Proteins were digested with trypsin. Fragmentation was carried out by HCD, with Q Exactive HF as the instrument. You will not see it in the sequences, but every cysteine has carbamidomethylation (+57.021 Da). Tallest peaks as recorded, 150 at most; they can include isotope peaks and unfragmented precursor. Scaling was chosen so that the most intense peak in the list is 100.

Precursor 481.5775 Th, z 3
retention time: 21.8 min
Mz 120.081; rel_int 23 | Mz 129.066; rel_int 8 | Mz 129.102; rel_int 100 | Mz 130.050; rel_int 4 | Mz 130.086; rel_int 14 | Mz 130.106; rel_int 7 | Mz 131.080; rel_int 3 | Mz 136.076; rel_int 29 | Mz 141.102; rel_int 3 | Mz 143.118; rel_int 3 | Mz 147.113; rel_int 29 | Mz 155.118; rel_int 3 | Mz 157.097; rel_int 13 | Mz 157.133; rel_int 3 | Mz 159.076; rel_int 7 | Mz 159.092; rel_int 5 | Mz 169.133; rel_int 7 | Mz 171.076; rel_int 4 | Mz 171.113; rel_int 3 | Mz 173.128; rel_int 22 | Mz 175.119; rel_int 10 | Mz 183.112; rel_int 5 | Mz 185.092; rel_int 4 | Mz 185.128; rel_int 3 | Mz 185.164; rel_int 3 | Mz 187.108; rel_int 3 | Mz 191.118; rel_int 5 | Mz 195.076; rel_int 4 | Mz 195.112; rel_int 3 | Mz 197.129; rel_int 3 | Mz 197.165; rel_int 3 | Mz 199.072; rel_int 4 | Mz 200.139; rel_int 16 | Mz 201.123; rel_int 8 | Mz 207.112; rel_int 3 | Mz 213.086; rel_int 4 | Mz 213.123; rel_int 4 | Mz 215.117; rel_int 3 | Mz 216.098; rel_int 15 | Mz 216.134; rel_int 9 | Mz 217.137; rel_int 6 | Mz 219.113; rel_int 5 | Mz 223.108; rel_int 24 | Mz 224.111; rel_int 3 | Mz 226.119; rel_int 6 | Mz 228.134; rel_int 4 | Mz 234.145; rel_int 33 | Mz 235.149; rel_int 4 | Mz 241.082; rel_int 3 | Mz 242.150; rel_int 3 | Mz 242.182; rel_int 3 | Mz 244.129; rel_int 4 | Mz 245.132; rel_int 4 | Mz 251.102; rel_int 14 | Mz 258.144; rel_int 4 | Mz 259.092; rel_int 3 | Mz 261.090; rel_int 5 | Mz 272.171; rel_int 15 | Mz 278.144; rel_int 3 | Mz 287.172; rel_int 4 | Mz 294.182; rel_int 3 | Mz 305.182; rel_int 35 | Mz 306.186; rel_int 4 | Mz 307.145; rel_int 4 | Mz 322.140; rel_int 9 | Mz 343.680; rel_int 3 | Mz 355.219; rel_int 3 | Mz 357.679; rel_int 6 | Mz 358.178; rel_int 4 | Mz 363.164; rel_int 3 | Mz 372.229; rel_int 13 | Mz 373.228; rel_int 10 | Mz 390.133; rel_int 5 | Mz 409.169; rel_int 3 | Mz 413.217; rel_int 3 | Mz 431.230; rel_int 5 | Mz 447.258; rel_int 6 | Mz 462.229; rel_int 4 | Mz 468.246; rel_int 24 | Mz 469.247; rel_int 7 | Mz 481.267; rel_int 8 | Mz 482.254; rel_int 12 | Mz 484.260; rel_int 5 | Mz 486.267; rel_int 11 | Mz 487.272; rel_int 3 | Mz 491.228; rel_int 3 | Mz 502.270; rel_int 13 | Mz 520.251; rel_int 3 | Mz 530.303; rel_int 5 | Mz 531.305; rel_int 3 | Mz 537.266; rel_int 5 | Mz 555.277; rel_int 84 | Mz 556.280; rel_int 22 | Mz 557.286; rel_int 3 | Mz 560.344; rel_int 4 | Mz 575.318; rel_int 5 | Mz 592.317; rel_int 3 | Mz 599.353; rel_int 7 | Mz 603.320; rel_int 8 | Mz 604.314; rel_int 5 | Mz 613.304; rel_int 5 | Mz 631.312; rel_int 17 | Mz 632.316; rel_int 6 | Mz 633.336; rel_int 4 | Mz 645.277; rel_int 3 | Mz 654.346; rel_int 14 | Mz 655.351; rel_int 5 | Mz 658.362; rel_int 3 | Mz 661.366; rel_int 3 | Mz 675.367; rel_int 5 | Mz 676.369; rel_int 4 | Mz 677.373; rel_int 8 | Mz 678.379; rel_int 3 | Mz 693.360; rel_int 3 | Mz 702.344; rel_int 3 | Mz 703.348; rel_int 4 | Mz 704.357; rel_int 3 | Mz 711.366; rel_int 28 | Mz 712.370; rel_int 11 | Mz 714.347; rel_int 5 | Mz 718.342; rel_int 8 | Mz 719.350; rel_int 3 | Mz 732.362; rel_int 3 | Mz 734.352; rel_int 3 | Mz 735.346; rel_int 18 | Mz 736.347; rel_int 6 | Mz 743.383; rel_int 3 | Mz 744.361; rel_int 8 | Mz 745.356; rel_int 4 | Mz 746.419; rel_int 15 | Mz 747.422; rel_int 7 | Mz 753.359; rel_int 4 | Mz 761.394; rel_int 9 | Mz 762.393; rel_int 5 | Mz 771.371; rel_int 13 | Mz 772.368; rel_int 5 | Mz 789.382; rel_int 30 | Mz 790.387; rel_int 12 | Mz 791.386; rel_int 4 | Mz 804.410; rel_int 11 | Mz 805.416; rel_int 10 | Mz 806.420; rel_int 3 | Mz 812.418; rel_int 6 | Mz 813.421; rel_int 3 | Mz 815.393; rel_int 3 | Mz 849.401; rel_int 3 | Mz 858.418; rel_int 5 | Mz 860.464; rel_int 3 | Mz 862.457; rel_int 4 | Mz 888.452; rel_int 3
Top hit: KLMEETGVSYASK (almost certain, 99%)
Formula: C62H103N15O22S; Error: -1.1 ppm; Bond coverage: 10 of 12
Peaks accounted for:
- 147.113: y1
- 234.145: y2
- 305.182: y3
- 468.246: y4
- 555.277: y5
- 278.144: y5 2+
- 654.346: y6
- 711.366: y7
- 812.418: y8
- 373.228: b3
- 502.270: b4
- 631.312: b5
- 732.362: b6
- 789.382: b7
- 888.452: b8
- 129.102: y1-H2O
- 130.086: y1-NH3
- 216.134: y2-H2O
- 287.172: y3-H2O
- 537.266: y5-H2O
- 693.360: y7-H2O
- 462.229: y9-H2O 2+
- 355.219: b3-H2O
- 484.260: b4-H2O
- 613.304: b5-H2O
- 714.347: b6-H2O
- 357.679: b6-H2O 2+
- 771.371: b7-H2O
- 603.320: a5
- 131.080: int. TG-CO
- 157.097: int. GV
- 159.076: int. TG
- 187.108: int. VS
- 217.137: int. LM-CO
- 223.108: int. SY-CO
- 226.119: int. GVS-H2O
- 241.082: int. EE-H2O
- 244.129: int. GVS
- 245.132: int. LM
- 251.102: int. SY
- 258.144: int. TGV
- 259.092: int. EE
- 261.090: int. ME
- 322.140: int. SYA
- 390.133: int. MEE
- 409.169: int. SYAS
- 136.076: imm(Y)
- 130.106: y1-H2O isotope
- 224.111: int. SY-CO isotope
- 235.149: y2 isotope
- 306.186: y3 isotope
- 358.178: b6-H2O 2+ isotope
- 469.247: y4 isotope
- 556.280: y5 isotope
- 557.286: y5 2nd isotope
- 632.316: b5 isotope
- 655.351: y6 isotope
- 712.370: y7 isotope
- 772.368: b7-H2O isotope
- 790.387: b7 isotope
- 791.386: b7 2nd isotope
- 813.421: y8 isotope